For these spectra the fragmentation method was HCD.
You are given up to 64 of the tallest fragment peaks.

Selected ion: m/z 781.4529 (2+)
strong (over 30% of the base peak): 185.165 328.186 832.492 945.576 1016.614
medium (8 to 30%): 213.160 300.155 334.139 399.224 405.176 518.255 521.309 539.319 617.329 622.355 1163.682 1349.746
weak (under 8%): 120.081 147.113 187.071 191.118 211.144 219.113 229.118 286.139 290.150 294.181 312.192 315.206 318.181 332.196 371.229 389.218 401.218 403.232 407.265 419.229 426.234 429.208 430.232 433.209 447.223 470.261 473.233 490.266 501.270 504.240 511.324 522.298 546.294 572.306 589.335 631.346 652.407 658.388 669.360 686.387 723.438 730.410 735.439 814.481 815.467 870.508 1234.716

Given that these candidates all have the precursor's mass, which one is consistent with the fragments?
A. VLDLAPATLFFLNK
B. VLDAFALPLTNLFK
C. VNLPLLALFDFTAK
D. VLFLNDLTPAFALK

(B)

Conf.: 99%
Annotation: 147.113 = y1 | 294.181 = y2 | 407.265 = y3 | 521.309 = y4 | 622.355 = y5 | 735.439 = y6 | 832.492 = y7 | 945.576 = y8 | 1016.614 = y9 | 1163.682 = y10 | 1234.716 = y11 | 1349.746 = y12 | 213.160 = b2 | 328.186 = b3 | 399.224 = b4 | 546.294 = b5 | 617.329 = b6 | 730.410 = b7 | 814.481 = y7-H2O | 815.467 = y7-NH3 | 185.165 = a2 | 371.229 = a4 | 589.335 = a6 | 187.071 = int(DA) | 191.118 = int(AF-CO) | 211.144 = int(LP) | 219.113 = int(AF) | 229.118 = int(LD) | 290.150 = int(AFA) | 300.155 = int(LDA) | 312.192 = int(PLT) | 332.196 = int(FAL) | 334.139 = int(DAF) | 403.232 = int(AFAL) | 405.176 = int(DAFA) | 426.234 = int(PLTN) | 447.223 = int(LDAF) | 539.319 = int(PLTNL) | 686.387 = int(PLTNLF) | 120.081 = imm F